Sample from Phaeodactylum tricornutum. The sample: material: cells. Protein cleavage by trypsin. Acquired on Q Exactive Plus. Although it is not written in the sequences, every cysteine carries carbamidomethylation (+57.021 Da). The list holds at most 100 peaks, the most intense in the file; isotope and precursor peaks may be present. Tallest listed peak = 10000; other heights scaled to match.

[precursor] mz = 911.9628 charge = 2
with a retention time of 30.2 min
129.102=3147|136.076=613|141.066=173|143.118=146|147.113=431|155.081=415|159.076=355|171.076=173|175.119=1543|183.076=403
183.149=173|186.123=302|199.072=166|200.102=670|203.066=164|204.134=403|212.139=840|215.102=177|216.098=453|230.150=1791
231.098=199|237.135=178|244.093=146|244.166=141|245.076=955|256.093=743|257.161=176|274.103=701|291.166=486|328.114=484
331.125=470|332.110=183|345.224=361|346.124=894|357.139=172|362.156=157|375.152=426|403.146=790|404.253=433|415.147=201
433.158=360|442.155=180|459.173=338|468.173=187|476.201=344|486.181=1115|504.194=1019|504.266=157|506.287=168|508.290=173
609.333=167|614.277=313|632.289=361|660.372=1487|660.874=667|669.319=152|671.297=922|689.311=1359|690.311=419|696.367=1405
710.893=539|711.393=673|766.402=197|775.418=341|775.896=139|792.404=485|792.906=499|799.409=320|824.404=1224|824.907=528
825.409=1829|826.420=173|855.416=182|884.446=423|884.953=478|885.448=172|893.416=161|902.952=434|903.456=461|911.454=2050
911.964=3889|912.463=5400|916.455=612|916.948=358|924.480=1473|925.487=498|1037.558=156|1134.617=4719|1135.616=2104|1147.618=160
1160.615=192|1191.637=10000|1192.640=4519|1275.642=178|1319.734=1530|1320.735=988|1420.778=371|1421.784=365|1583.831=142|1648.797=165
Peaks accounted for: 175.12 [y1], 345.22 [y3], 508.29 [y4], 609.33 [y5], 696.37 [y6], 825.41 [y7], 924.48 [y8], 1037.56 [y9], 1134.62 [y10], 1191.64 [y11], 1319.73 [y12], 660.37 [y12 2+], 1420.78 [y13], 710.89 [y13 2+], 775.42 [y14 2+], 159.08 [b2], 274.10 [b3], 403.15 [b4], 504.19 [b5], 632.29 [b6], 689.31 [b7], 1648.80 [b16], 257.16 [y2-NH3], 766.40 [y14-H2O 2+], 141.07 [b2-H2O], 256.09 [b3-H2O], 486.18 [b5-H2O], 614.28 [b6-H2O], 671.30 [b7-H2O], 375.15 [a4], 476.20 [a5], 902.95 [parent-H2O 2+], 911.96 [parent 2+], 155.08 [internal GP], 186.12 [internal KG], 203.07 [internal SD], 212.14 [internal TK-H2O], 230.15 [internal TK], 231.10 [internal ET], 245.08 [internal DE], 328.11 [internal DET-H2O], 332.11 [internal SDE], 346.12 [internal DET], 433.16 [internal SDET], 136.08 [imm(Y)], 660.87 [y12 2+ M+1], 690.31 [b7 M+1], 711.39 [y13 2+ M+1], 826.42 [y7 M+1], 903.46 [parent-H2O 2+ M+1], 912.46 [parent 2+ M+1], 925.49 [y8 M+1], 1135.62 [y10 M+1], 1192.64 [y11 M+1], 1320.74 [y12 M+1], 1421.78 [y13 M+1]
Top hit: ASDETKGPIVESTYAVR
Estimated confidence: confident
Monoisotopic mass: 1821.9109 Da
Precursor mass error: +0.1 ppm
Intensity explained: 78%
Cleavages seen: 14 of 16
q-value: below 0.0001
Source protein: Uncharacterized protein (PTTT1_LOCUS7211, A0A8J9S3D6)
Protein positions: 196-212
Measured neutral mass: 1821.911 Da